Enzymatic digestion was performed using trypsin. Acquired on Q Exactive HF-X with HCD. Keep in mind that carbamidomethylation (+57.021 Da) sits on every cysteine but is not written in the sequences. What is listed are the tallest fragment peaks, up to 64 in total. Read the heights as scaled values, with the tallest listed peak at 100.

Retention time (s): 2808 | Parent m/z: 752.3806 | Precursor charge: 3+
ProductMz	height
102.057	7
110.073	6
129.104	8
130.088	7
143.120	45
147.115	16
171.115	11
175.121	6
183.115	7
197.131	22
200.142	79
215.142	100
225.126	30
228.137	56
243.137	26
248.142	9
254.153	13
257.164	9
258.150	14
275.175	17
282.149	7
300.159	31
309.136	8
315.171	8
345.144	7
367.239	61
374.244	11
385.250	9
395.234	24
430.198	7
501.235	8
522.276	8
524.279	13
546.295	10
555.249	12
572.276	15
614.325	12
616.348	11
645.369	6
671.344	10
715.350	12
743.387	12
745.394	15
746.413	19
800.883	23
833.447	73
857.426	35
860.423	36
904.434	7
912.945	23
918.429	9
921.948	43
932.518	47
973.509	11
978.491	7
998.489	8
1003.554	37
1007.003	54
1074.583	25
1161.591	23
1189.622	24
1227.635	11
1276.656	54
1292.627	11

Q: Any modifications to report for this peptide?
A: None.

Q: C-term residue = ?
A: K (lysine).

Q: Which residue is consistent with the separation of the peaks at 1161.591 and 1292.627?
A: Gap of 131.036 observed, consistent with residue mass 131.040 for methionine (M).

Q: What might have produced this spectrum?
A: {"ELGIELGNHMSTIDENQVQK": "high, 99%"}

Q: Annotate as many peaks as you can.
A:
mz,ion
147.12,y(1)
275.18,y(2)
374.24,y(3)
616.35,y(5)
745.39,y(6)
860.42,y(7)
973.51,y(8)
1161.59,y(10)
1292.63,y(11)
715.35,y(12)^2
800.88,y(14)^2
857.43,y(15)^2
921.95,y(16)^2
978.49,y(17)^2
1007.00,y(18)^2
243.14,b(2)
300.16,b(3)
129.10,y(1)-18
130.09,y(1)-17
257.16,y(2)-18
258.15,y(2)-17
912.95,y(16)-18^2
998.49,y(18)-17^2
225.13,b(2)-18
282.15,b(3)-18
395.23,b(4)-18
524.28,b(5)-18
102.06,a(1)
215.14,a(2)
143.12,int(LG-28)
171.12,int(LG)
309.14,int(GNH)
110.07,H immonium
Probable second peptide in the scan: NLSDAAVSTVEIER [z=2] - y(1) 175.12, b(2) 228.14, b(3) 315.17, b(4) 430.20, b(5) 501.24, y(4) 546.30, b(6) 572.28, y(5) 645.37, b(7) 671.34, y(6) 746.41, y(7) 833.45, y(8) 932.52, y(9) 1003.55, y(11) 1189.62, y(12) 1276.66